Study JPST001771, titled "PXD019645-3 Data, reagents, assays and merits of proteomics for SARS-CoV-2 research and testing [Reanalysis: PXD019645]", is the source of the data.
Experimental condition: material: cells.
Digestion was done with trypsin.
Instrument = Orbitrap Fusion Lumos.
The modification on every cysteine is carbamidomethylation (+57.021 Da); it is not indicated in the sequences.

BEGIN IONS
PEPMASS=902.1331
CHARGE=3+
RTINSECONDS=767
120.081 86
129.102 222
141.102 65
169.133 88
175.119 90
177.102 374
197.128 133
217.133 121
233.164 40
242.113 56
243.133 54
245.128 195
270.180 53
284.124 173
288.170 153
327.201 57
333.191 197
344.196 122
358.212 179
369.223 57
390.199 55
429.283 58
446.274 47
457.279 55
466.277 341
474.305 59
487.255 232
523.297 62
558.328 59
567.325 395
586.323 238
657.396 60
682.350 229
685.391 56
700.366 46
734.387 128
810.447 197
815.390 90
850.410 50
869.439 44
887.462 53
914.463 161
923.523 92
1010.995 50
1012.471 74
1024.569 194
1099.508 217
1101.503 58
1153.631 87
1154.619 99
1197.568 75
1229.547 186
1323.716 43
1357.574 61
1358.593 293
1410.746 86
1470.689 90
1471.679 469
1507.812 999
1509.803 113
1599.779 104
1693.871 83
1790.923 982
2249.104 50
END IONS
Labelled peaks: [(175.119, "y1 +R"), (369.223, "y3 +PP"), (466.277, "y4 +P"), (567.325, "y5 +T"), (682.350, "y6 +D"), (810.447, "y7 +K"), (923.523, "y8 +L"), (1024.569, "y9 +T"), (1153.631, "y10 +E"), (1323.716, "y12 +GL"), (1410.746, "y13 +S"), (1507.812, "y14 +P"), (1693.871, "y16 +GE"), (1790.923, "y17 +P"), (197.128, "b2 +VP"), (344.196, "b3 +F"), (457.279, "b4 +L"), (586.323, "b5 +E"), (685.391, "b6 +V"), (914.463, "b8 +ND"), (1197.568, "b11 +PGE"), (887.462, "y17-NH3(2+)"), (169.133, "a2"), (429.283, "a4"), (558.328, "a5"), (657.396, "a6"), (217.133, "int. PF-CO"), (242.113, "int. PSG"), (243.133, "int. LE"), (245.128, "int. PF"), (284.124, "int. PGE"), (358.212, "int. PFL"), (390.199, "int. FLE"), (487.255, "int. PFLE"), (700.366, "int. PFLEVN"), (120.081, "Imm-F")]
Possible peptides:
#1 VPFLEVNDPGEPSGLETLKDTPPPR, very high
Modifications: none
Molecular formula: C121H190N30O40
Cleavages seen: 19 of 24
Measured neutral mass: 2703.377 Da